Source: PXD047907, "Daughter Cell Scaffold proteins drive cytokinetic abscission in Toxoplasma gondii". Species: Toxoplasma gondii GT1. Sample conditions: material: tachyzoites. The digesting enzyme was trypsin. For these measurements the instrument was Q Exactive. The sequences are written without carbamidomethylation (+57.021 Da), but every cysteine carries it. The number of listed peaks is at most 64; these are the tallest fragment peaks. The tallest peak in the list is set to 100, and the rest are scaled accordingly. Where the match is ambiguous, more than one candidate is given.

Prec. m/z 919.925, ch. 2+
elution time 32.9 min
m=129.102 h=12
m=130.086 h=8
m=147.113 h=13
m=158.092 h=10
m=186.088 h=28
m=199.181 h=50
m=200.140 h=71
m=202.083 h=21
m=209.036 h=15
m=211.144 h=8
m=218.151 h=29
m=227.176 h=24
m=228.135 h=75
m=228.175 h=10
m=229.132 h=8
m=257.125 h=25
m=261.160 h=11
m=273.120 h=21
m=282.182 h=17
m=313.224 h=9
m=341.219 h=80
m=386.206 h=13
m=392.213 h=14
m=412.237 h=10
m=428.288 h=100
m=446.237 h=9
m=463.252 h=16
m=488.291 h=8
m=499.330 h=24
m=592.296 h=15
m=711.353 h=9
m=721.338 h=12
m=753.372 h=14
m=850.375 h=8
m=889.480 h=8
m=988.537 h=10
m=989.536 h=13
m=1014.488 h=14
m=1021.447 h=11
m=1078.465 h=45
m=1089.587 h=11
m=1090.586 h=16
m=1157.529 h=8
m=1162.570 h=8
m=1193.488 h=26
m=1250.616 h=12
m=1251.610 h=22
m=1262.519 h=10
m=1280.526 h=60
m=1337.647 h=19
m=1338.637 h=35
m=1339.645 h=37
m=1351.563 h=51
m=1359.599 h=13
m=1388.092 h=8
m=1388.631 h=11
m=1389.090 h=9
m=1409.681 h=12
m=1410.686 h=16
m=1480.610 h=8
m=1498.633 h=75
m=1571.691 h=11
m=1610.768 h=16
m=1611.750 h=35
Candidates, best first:
1. NLIFASDGGNEEEASSAK, secure
PTMs: none | Intensity explained: 52% | Cleavages seen: 14 of 17 | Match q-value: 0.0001 | Source protein: Uncharacterized protein (TGGT1_232550, A0A125YI64) | Position in protein: 72-89 | Species: Toxoplasma gondii | Neutral mass: 1837.835 Da | Residues whose order the peaks leave open: N1-L2, G9-N10
Peak annotations:
m/z 147.113: y1+
m/z 218.151: y2+
m/z 392.213: y4+
m/z 463.252: y5+
m/z 592.296: y6+
m/z 721.338: y7+
m/z 850.375: y8+
m/z 1021.447: y10+
m/z 1078.465: y11+
m/z 1193.488: y12+
m/z 1280.526: y13+
m/z 1351.563: y14+
m/z 1498.633: y15+
m/z 228.135: b2+
m/z 341.219: b3+
m/z 488.291: b4+
m/z 129.102: y1-H2O+
m/z 130.086: y1-NH3+
m/z 1262.519: y13-H2O+
m/z 1480.610: y15-H2O+
m/z 200.140: a2+
m/z 313.224: a3+
m/z 199.181: internal LI-CO
m/z 227.176: internal LI
m/z 261.160: internal IF